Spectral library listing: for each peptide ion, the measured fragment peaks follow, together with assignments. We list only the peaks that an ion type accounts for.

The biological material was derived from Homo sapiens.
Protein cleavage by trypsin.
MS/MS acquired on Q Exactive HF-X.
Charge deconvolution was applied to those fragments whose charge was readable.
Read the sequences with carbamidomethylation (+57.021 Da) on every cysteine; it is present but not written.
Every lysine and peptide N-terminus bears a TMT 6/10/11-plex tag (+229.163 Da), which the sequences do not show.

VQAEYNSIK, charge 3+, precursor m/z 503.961
101.071 = 5 = immonium Q; 102.055 = 12 = immonium E; 136.076 = 100 = immonium Y; 202.082 = 3 = int NS; 230.170 = 44 = intact tag; 278.113 = 4 = int YN; 301.243 = 7 = a1; 329.239 = 15 = b1
376.276 = 92 = y1; 457.297 = 31 = b2; 489.360 = 19 = y2; 500.339 = 8 = a3; 528.335 = 29 = b3; 576.392 = 18 = y3; 629.382 = 11 = a4; 657.377 = 50 = b4
673.407 = 5 = y4-NH3; 690.435 = 7 = y4; 792.444 = 3 = a5; 820.441 = 9 = b5; 934.484 = 4 = b6
Conf.: 0.99

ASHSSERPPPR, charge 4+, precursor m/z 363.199
102.055 = 5 = immonium E; 110.071 = 100 = immonium H; 112.087 = 11 = immonium R-NH3; 158.093 = 6 = y1-NH3; 175.119 = 33 = y1; 230.171 = 33 = intact tag; 233.643 = 8 = y4++; 263.153 = 8 = b3++
272.172 = 13 = y2; 273.213 = 8 = a1; 301.208 = 30 = b1; 303.179 = 11 = y5-NH3++; 352.198 = 5 = y3-NH3; 360.245 = 14 = a2; 369.226 = 32 = y3; 373.183 = 4 = int SER
388.240 = 53 = b2; 449.251 = 4 = y4-NH3; 460.216 = 12 = int SSER; 466.278 = 51 = y4; 484.244 = 4 = b7-NH3++; 622.380 = 11 = y5; 681.352 = 5 = b5-H2O; 838.454 = 22 = y7
925.487 = 81 = y8; 966.497 = 4 = b7-H2O; 1062.545 = 10 = y9; 1081.561 = 5 = b8
Conf.: 0.99